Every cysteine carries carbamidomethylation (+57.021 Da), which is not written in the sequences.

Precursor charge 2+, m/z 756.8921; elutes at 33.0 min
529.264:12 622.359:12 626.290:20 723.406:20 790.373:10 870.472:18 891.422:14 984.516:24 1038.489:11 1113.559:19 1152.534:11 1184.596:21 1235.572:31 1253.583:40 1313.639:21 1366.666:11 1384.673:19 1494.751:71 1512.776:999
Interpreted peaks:
* 622.359 = y5
* 723.406 = y6
* 870.472 = y7
* 984.516 = y8
* 1113.559 = y9
* 1184.596 = y10
* 1313.639 = y11
* 1384.673 = y12
* 529.264 = b5
* 790.373 = b7
* 891.422 = b8
* 1038.489 = b9
* 1152.534 = b10
* 1253.583 = b11
* 1366.666 = b12
* 1235.572 = b11-H2O
* 1512.776 = parent
Proposed peptide: KAEAENFTFNTIK [0.99]
PTMs: none | Elemental formula: C68H105N17O22 | Mass error: +5.0 ppm | Bond coverage: 12 of 12 | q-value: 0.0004 | Species: Chryseobacterium nematophagum | Neutral mass: 1511.770 Da | Order not fixed by the main ion series: none

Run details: Taxon: Chryseobacterium nematophagum. Recorded for this sample: material: culture supernatant (secreted proteins); genotype: wild type; time: overnight culture; extract: TCA precipitation. The digesting enzyme was trypsin. The measurements were made on timsTOF HT.